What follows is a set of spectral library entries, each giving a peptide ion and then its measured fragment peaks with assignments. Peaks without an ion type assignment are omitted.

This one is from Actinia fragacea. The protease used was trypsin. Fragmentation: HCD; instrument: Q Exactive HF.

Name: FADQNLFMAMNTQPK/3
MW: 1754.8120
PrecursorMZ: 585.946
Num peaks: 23
101.07 9 imm Q
104.05 38 imm M
120.08 100 imm F
129.10 20 y1-H2O
130.09 5 y1-NH3
147.11 12 y1
175.09 8 int(MA-CO)
203.09 5 int(MA)
216.10 7 int(NT)
226.15 5 y2-H2O
228.13 4 y4-H2O²⁺
244.09 7 int(DQ)
244.17 32 y2
355.20 4 y3-NH3
375.20 5 int(NLF)
462.20 4 b4
473.27 7 y4
576.24 11 b5
672.30 8 b6-NH3
689.33 8 b6
718.36 17 y6
789.39 20 y7
920.43 14 y8
Est. probability: 0.99

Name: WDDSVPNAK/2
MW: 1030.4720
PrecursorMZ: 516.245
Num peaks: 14
129.10 28 y1-H2O
130.09 9 y1-NH3
147.11 22 y1
159.09 64 imm W
218.15 13 y2
283.14 15 int(PNA)
315.17 4 y3-NH3
332.19 5 y3
412.22 10 y4-NH3
429.25 100 y4
507.73 6 p-NH3²⁺
528.31 9 y5
615.35 11 y6
730.37 19 y7
Est. probability: 0.99

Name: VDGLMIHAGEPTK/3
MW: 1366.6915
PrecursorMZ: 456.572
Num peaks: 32
102.06 22 imm E
104.05 43 imm M
110.07 42 imm H
129.10 100 y1-H2O
130.09 43 y1-NH3
143.12 41 int(GL-CO)
147.11 82 y1
171.11 18 int(GL)
181.10 18 int(PT-H2O)
187.11 54 a2
199.11 13 int(PT)
215.10 30 b2
229.12 10 y4-NH3²⁺
248.16 15 y2
251.15 11 int(IH)
286.14 77 int(DGL)
302.15 17 int(GLM)
322.19 13 int(IHA)
345.21 63 y3
370.19 36 y7²⁺
395.17 33 int(HAGE)
417.18 23 int(DGLM)
426.73 14 y8²⁺
492.25 22 y9²⁺
531.28 36 y5
577.31 21 y11²⁺
602.31 59 y6
629.33 16 b6
634.82 21 y12²⁺
739.37 87 y7
852.46 33 y8
983.50 22 y9
Est. probability: 0.99